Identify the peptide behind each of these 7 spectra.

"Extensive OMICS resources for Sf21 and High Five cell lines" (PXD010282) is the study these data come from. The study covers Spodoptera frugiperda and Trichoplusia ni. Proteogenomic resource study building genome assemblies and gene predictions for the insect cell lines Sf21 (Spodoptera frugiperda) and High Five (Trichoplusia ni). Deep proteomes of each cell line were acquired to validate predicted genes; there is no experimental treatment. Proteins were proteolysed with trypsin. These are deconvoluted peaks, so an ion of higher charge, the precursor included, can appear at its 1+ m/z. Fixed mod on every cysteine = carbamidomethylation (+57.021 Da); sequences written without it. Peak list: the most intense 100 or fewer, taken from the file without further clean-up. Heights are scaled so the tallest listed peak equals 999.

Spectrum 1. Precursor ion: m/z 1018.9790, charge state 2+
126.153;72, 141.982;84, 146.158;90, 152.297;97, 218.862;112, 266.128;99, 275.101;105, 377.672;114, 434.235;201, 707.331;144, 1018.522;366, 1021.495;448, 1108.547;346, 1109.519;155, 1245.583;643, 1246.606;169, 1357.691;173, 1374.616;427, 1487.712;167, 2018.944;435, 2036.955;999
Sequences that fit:
1) EYSVALEHSSNLGTDSTAR (prob. 0.90)
Modifications: none
Calculated mass: 2035.9447 Da
Cleavages seen: 6 of 18
Annotated peaks:
b2-H2O 275.101
y4 434.235
y7 707.331
y10 1021.495
y12 1245.583
y13 1374.616
y14 1487.712
p 2036.955

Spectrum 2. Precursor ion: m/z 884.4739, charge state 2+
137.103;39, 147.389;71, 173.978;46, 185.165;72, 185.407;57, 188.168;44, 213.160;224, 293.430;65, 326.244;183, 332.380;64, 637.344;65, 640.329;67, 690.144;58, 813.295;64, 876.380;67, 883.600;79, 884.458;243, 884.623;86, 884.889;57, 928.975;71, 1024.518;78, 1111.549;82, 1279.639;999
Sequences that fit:
1) LVLYPASGTQTPHLDR (prob. 0.90)
Modifications: none
Calculated mass: 1766.9315 Da
Cleavages seen: 6 of 15
Protein: Glucocorticoid-induced transcript 1 protein-like (LOC113498542, A0A7E5W1I8)
Residues: 192-207
Protein's organism: Trichoplusia ni
Annotated peaks:
a2 185.165
b2 213.160
b3 326.244
y5 637.344
y12^2 640.329
y9 1024.518
y10 1111.549
y12 1279.639

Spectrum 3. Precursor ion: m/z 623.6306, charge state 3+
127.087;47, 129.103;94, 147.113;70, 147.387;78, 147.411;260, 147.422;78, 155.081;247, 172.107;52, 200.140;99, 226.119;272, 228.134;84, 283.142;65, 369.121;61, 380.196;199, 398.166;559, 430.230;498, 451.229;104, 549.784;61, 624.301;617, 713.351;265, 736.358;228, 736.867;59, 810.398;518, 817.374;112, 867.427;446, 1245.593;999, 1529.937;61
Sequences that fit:
1) GDPGAPGAPGPQGPPGEPGEK (prob. 0.90)
Modifications: none
Calculated mass: 1867.8701 Da
Cleavages seen: 6 of 20
Protein: Collagen alpha-1(IV) chain (LOC113501210, A0A7E5WBL6)
Residues: 816-836
Protein's organism: Trichoplusia ni
Annotated peaks:
PG-CO internal 127.087
y1-H2O 129.103
y1 147.113
PG internal 155.081
PQ internal 226.119
GPQ internal 283.142
b5 398.166
y4 430.230
PGAPGA internal 451.229
y7 713.351
y16^2 736.358
y8 810.398
y9 867.427

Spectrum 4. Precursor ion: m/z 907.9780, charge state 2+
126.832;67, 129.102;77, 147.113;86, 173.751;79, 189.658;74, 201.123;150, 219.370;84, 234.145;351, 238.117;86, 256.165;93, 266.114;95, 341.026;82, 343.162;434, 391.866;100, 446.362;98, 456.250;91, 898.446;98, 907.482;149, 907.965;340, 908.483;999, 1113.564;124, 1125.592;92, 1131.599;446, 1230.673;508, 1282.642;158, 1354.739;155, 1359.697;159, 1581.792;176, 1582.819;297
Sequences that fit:
1) DLNLEVGEDRLVLDSK (prob. 0.90)
Modifications: none
Calculated mass: 1813.9422 Da
Cleavages seen: 6 of 15
Protein: PIH1 domain-containing protein 1 (LOC113497228, A0A7E5VVW0)
Residues: 249-264
Protein's organism: Trichoplusia ni
Annotated peaks:
y1-H2O 129.102
y1 147.113
a2 201.123
y2 234.145
b3 343.162
b4 456.250
y10 1131.599
y11 1230.673
y12 1359.697
b14 1581.792

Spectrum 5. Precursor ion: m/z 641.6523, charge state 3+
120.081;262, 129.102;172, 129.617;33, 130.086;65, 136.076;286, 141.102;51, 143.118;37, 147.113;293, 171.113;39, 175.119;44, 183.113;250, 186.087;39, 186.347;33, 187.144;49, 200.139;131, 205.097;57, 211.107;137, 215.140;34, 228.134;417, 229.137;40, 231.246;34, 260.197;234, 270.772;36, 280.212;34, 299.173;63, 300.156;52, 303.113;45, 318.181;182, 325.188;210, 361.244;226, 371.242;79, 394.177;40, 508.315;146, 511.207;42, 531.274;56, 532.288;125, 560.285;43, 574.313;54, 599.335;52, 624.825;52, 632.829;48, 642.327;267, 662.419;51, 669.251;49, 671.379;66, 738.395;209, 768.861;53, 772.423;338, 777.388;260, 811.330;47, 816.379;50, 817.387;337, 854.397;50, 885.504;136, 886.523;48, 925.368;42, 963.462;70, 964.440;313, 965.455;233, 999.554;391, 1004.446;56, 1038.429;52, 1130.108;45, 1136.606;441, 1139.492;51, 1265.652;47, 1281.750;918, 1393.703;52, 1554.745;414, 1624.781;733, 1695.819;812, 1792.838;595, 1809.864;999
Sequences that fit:
1) INAACEQHNITYFTLK (prob. 0.99)
Modifications: only the fixed ones
Calculated mass: 1921.9356 Da
Cleavages seen: 15 of 15
Protein: Large ribosomal subunit protein bL20m (LOC113502484, A0A7E5WGN9)
Residues: 72-87
Protein's organism: Trichoplusia ni
Annotated peaks:
imm. F 120.081
y1-H2O 129.102
y1-NH3 130.086
imm. Y 136.076
y1 147.113
NA internal 186.087
IT-CO internal 187.144
a2 200.139
b2-NH3 211.107
IT internal 215.140
b2 228.134
b2 M+1 229.137
y2 260.197
b3 299.173
AAC internal 303.113
y3 361.244
y4 508.315
b9-NH3^2 511.207
y10^2 632.829
y5 671.379
y12-NH3^2 768.861
y6 772.423
y12^2 777.388
y7 885.504
y8 999.554
b9 1038.429
y9 1136.606
y11 1393.703
y13 1624.781
y14 1695.819
y15-NH3 1792.838
y15 1809.864

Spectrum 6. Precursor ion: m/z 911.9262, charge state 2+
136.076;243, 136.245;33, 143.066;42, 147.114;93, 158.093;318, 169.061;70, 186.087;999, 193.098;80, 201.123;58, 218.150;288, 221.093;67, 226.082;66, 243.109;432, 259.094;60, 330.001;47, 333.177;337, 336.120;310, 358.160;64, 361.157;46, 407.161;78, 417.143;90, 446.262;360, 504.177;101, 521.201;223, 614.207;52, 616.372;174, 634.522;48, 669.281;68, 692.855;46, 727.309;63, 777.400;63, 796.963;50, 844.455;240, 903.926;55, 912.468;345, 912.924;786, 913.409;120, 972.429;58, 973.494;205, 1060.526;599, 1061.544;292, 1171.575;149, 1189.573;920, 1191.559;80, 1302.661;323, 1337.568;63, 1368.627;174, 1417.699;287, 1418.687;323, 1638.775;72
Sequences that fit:
1) NAGYDIESENNGIIDAK (prob. 0.99)
Modifications: none
Calculated mass: 1821.8381 Da
Cleavages seen: 13 of 16
Protein: T-complex protein 1 subunit theta (LOC113498305, A0A7E5W0E1)
Residues: 477-493
Protein's organism: Trichoplusia ni
Annotated peaks:
imm. Y 136.076
y1 147.114
a2 158.093
b2-NH3 169.061
b2 186.087
GY-CO internal 193.098
y2-NH3 201.123
y2 218.150
GY internal 221.093
b3-NH3 226.082
b3 243.109
y3 333.177
GYD internal 336.120
DIE internal 358.160
y4 446.262
b5-NH3 504.177
b5 521.201
y6 616.372
y8 844.455
y9 973.494
y10 1060.526
y11-H2O 1171.575
y11 1189.573
y12 1302.661
y13 1417.699

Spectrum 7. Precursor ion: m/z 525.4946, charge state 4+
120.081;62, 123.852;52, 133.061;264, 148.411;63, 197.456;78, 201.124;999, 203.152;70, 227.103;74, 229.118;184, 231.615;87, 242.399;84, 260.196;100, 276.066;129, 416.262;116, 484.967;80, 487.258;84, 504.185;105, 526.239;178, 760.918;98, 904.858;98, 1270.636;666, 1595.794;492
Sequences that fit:
1) DLDCPEVTMEHFEHVLK (prob. 0.90)
Modifications: only the fixed ones
Calculated mass: 2097.9500 Da
Cleavages seen: 4 of 16
Annotated peaks:
imm. F 120.081
a2 201.124
PE internal 227.103
b2 229.118
y2 260.196
DC internal 276.066
b4 504.185
y10 1270.636
y13 1595.794